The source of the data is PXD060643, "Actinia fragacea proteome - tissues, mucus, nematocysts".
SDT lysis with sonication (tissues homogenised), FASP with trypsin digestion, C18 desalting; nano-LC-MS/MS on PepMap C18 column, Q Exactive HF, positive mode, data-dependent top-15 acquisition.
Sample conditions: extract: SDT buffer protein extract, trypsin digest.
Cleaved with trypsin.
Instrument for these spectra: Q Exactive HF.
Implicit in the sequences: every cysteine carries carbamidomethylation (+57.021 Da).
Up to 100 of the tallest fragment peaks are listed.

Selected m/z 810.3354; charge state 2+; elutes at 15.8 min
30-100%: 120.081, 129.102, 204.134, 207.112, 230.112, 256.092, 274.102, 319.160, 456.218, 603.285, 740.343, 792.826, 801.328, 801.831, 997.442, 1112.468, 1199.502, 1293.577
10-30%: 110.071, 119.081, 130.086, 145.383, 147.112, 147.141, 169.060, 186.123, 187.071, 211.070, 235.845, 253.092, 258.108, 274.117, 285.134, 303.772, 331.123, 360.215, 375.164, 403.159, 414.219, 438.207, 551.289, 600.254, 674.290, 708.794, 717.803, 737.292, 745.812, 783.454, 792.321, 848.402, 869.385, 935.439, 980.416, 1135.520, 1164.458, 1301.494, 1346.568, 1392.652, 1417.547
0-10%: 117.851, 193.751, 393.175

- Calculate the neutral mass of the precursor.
  In daltons, 1618.656, from (m/z − 1.00728) × 2.

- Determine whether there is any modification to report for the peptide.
  Modifications to report: none.

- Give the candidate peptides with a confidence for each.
  EGSFSDQEHFHDGK, highly likely

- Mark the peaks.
  precursor-H2O²⁺ 13C 801.831; immonium F 120.081; y2 204.134; precursor-H2O²⁺ 801.328; y10 1199.502; y3 319.160; y4 456.218; QE-CO internal 230.112; y6 740.343; y5 603.285; b3-H2O 256.092; y1-H2O 129.102; y9 1112.468; y8 997.442; b3 274.102; y7 869.385; y8-NH3 980.416; y10²⁺ 600.254; HD internal 253.092; immonium H 110.071; b2 187.071; b4-H2O 403.159; b10 1164.458; y1 147.112; b2-H2O 169.060; y4-H2O 438.207; HF internal 285.134; y11 1346.568; SDQ internal 331.123; y12-NH3²⁺ 708.794; y13²⁺ 745.812; QE internal 258.108; y2-H2O 186.123; y1-NH3 130.086